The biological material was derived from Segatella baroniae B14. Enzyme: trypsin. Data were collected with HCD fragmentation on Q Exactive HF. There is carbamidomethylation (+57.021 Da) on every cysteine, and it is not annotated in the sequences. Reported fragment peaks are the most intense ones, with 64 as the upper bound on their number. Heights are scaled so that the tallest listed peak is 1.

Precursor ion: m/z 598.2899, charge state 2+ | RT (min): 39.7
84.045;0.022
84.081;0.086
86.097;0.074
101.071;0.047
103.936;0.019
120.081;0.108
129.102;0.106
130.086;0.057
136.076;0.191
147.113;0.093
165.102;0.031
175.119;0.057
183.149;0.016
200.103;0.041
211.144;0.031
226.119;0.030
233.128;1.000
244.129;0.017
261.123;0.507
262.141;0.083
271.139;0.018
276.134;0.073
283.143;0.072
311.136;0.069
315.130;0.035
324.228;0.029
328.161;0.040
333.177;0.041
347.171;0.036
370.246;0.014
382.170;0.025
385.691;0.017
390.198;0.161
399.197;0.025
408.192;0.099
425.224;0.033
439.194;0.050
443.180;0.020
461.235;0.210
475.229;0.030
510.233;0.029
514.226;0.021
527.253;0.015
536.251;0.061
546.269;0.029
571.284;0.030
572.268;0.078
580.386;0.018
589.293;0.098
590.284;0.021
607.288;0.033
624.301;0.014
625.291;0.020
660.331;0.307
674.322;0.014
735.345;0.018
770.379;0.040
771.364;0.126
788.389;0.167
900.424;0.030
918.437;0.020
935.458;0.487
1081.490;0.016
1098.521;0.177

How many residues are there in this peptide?
Length: 11 residues.

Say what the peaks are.
84.045: Imm-Q-NH3
84.081: Imm-K-NH3
101.071: Imm-Q
120.081: Imm-F
129.102: y1-H2O
130.086: y1-NH3
136.076: Imm-Y
147.113: y1
200.103: internal QA
233.128: a2
244.129: y2-H2O
261.123: b2
262.141: y2
271.139: internal AQA
276.134: internal FQ
315.130: internal AGAD
328.161: internal QAQ
333.177: y3
347.171: internal FQA
385.691: y8-H2O^2
390.198: y4
399.197: internal QAQA
408.192: b3
461.235: y5
475.229: internal FQAQ
510.233: internal YFQA
536.251: b4
571.284: y6-H2O
572.268: y6-NH3
589.293: y6
607.288: b5
660.331: y7
735.345: b6
770.379: y8-H2O
771.364: y8-NH3
788.389: y8
918.437: y9-NH3
935.458: y9
1081.490: y10-NH3
1098.521: y10

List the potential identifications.
PYFQAQAGADK, probability 99%